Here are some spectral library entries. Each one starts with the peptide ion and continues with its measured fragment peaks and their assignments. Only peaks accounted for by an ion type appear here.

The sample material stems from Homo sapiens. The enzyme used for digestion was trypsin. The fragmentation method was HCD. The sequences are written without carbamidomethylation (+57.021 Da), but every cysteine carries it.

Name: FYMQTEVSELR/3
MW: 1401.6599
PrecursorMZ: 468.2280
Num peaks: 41
120.0811 292 imm F
136.0760 160 imm Y
158.0926 39 y_1-NH3
175.1192 147 y_1
189.0872 39 int(SE-CO)
203.1025 22 int(TE-CO)
212.1034 51 int(QT-H2O)
213.0872 42 int(TE-H2O)
217.0819 65 int(SE)
230.1139 23 int(QT)
231.0969 40 int(TE)
252.6426 33 y_4(2+)
260.1064 81 int(MQ)
267.1162 47 int(YM-CO)
271.1765 77 y_2-NH3
283.1445 297 a_2
288.2032 426 y_2
295.1112 19 int(YM)
302.1774 22 y_5(2+)
311.1393 304 b_2
330.1661 20 int(TEV)
343.1436 75 int(MQT-H2O)
361.1552 39 int(MQT)
417.2460 143 y_3
423.1694 38 int(YMQ)
442.1794 60 b_3
486.2695 25 y_4-H2O
487.2531 24 y_4-NH3
504.2783 999 y_4
524.2189 20 int(YMQT)
570.2404 45 b_4
585.3351 32 y_5-H2O
603.3470 677 y_5
653.2740 68 b_5-H2O
671.2861 44 b_5
714.3781 82 y_6-H2O
732.3889 101 y_6
782.3226 38 b_6-H2O
800.3304 24 b_6
833.4376 46 y_7
944.4785 21 y_8-NH3
Certainty: 0.99

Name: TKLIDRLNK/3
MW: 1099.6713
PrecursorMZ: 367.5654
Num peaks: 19
129.1024 999 y_1-H2O
130.0864 72 y_1-NH3
147.1128 85 y_1
212.1390 22 b_2-H2O
230.1496 78 b_2
261.1561 19 y_2
361.5603 62 parent-H2O(3+)
379.7299 105 y_6(2+)
385.2203 20 int(IDR)
427.7584 40 y_7-NH3(2+)
436.2718 452 y_7(2+)
491.8059 18 y_8-NH3(2+)
500.3224 90 y_8(2+)
530.3383 38 y_4
628.3400 101 y_5-NH3
645.3688 257 y_5
741.4258 63 y_6-NH3
758.4503 185 y_6
871.5344 40 y_7
Certainty: 0.99

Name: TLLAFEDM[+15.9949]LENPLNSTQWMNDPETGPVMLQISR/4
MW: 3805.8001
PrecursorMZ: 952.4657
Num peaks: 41
120.0819 111 imm F
159.0931 166 imm W
175.1204 115 y_1
187.1456 354 a_2
197.1300 123 b_2-H2O
199.1089 127 int(PE-CO)
215.1408 471 b_2
227.1042 259 int(PE)
262.1533 277 y_2
310.1418 109 int(PET-H2O)
318.1291 72 int(WM)
325.1894 251 int(NPL)
328.1516 133 int(PET)
328.2265 328 b_3
358.2119 88 y_3-NH3
361.1193 78 int(MND)
375.2386 198 y_3
399.2635 154 b_4
472.2776 383 y_8(2+)
503.2980 413 y_4
547.2006 147 int(WMND)
551.3129 81 y_10(2+)
616.3824 503 y_5
641.3284 105 int(PLNSTQ)
655.8481 350 y_12-NH3(2+)
664.3600 392 y_12(2+)
675.3730 88 b_6
747.4236 707 y_6
790.4008 78 b_7
846.4915 166 y_7
919.4382 80 b_8-H2O
937.4445 175 b_8
943.5480 999 y_8
1000.5693 751 y_9
1050.5240 130 b_9
1101.6152 466 y_10
1179.5737 155 b_10
1230.6691 104 y_11
1293.6219 289 b_11
1327.7170 552 y_12
1556.7883 71 y_14
Certainty: 0.99